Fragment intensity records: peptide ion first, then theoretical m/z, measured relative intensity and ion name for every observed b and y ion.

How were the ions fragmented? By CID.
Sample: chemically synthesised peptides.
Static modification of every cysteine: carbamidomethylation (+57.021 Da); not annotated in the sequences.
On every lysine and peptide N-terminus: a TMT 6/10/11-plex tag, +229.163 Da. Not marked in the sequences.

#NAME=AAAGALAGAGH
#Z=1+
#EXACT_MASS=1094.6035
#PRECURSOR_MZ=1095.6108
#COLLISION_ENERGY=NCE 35
"mass/charge","Rel. Int.","annotation"
"341.157","20","y4"
"372.244","70","b2"
"412.194","30","y5"
"443.282","120","b3"
"500.303","240","b4"
"525.278","30","y6"
"571.340","569","b5"
"596.315","30","y7"
"653.337","90","y8"
"684.424","789","b6"
"724.374","90","y9"
"755.461","799","b7"
"795.411","150","y10"
"812.483","639","b8"
"883.520","889","b9"
"940.541","999","b10"

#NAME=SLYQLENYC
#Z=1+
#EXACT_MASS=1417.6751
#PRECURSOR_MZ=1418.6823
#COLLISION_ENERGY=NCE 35
"mass/charge","Rel. Int.","annotation"
"430.286","80","b2"
"593.350","150","b3"
"698.281","10","y5"
"721.408","440","b4"
"834.492","380","b5"
"963.535","729","b6"
"1077.578","709","b7"
"1240.641","999","b8"

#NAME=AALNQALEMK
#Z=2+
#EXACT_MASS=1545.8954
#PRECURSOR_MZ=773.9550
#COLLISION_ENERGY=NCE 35
"mass/charge","Rel. Int.","annotation"
"301.207","410","b1"
"372.244","659","b2"
"376.276","539","y1"
"485.328","599","b3"
"507.316","999","y2"
"599.371","549","b4"
"636.359","699","y3"
"727.430","789","b5"
"749.443","769","y4"
"798.467","679","b6"
"820.480","789","y5"
"911.551","599","b7"
"948.539","350","y6"
"1040.594","999","b8"
"1062.582","899","y7"
"1171.634","400","b9"
"1175.666","420","y8"
"1246.703","480","y9"

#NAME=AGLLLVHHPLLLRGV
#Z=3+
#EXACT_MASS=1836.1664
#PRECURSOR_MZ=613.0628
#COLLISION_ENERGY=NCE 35
"mass/charge","Rel. Int.","annotation"
"301.207","10","b1"
"384.261","40","y7^2"
"444.293","70","y4"
"452.790","140","y8^2"
"467.308","320","b7^2"
"471.313","30","b3"
"521.319","200","y9^2"
"535.837","390","b8^2"
"557.377","60","y5"
"570.854","20","y10^2"
"584.397","100","b4"
"640.906","20","b10^2"
"670.461","50","y6"
"683.938","10","y12^2"
"697.481","200","b5"
"753.990","20","b12^2"
"767.514","999","y7"
"768.990","450","y14^2"
"796.549","380","b6"
"904.573","140","y8"
"933.608","290","b7"
"1041.632","30","y9"
"1070.667","10","b8"

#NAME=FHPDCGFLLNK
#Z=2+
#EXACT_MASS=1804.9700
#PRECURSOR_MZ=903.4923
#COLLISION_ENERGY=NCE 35
"mass/charge","Rel. Int.","annotation"
"376.276","120","y1"
"377.239","270","b1"
"472.218","10","b6^2"
"490.319","130","y2"
"514.298","490","b2"
"545.753","20","b7^2"
"602.295","30","b8^2"
"603.403","140","y3"
"611.350","10","b3"
"646.847","30","y9^2"
"715.858","140","b10^2"
"716.487","130","y4"
"726.377","420","b4"
"863.555","60","y5"
"886.408","60","b5"
"920.577","90","y6"
"943.429","20","b6"
"1080.607","549","y7"
"1090.498","70","b7"
"1195.634","120","y8"
"1203.582","80","b8"
"1292.687","999","y9"
"1316.666","90","b9"
"1429.746","110","y10"
"1430.709","120","b10"

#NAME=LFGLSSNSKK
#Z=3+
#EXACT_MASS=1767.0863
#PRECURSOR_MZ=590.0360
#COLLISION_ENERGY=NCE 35
"mass/charge","Rel. Int.","annotation"
"343.254","170","b1"
"367.270","30","y2^2"
"376.276","120","y1"
"410.786","50","y3^2"
"467.808","70","y4^2"
"490.323","90","b2"
"511.324","90","y5^2"
"547.344","90","b3"
"554.840","160","y6^2"
"611.382","70","y7^2"
"639.893","340","y8^2"
"660.428","90","b4"
"696.916","120","b9^2"
"713.427","999","y9^2"
"733.534","20","y2"
"747.460","50","b5"
"820.566","50","y3"
"834.492","10","b6"
"934.609","20","y4"
"948.535","40","b7"
"1021.641","30","y5"
"1035.567","10","b8"
"1108.673","20","y6"

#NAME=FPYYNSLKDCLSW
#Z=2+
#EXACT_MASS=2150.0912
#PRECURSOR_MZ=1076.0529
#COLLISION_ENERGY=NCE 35
"mass/charge","Rel. Int.","annotation"
"377.239","290","b1"
"474.291","20","b2"
"637.355","70","b3"
"736.421","160","b8^2"
"757.879","20","y10^2"
"793.935","999","b9^2"
"800.418","90","b4"
"873.950","220","b10^2"
"887.937","120","y12^2"
"914.461","90","b5"
"930.492","450","b11^2"
"974.008","589","b12^2"
"1001.493","60","b6"
"1037.529","160","y6"
"1114.577","60","b7"
"1150.613","60","y7"
"1237.645","130","y8"
"1351.688","140","y9"
"1471.835","20","b8"
"1514.751","90","y10"
"1586.862","20","b9"
"1677.814","30","y11"
"1774.867","519","y12"

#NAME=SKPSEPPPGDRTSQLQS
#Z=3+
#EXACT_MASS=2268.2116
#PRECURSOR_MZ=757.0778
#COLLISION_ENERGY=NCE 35
"mass/charge","Rel. Int.","annotation"
"317.202","10","b1"
"337.734","60","b2^2"
"429.776","80","b4^2"
"494.297","999","b5^2"
"542.824","200","b6^2"
"544.770","30","y10^2"
"591.350","60","b7^2"
"593.297","130","y11^2"
"641.823","410","y12^2"
"668.387","20","b9^2"
"674.460","50","b2"
"725.901","210","b10^2"
"798.387","20","y15^2"
"803.951","20","b11^2"
"819.432","100","y7"
"858.545","10","b4"
"934.459","10","y8"
"962.020","60","b14^2"
"977.016","40","y16^2"
"987.588","270","b5"
"991.480","20","y9"
"1018.562","40","b15^2"
"1082.592","10","b16^2"
"1084.640","10","b6"
"1088.533","110","y10"
"1185.586","80","y11"
"1282.639","330","y12"
"1595.766","20","y15"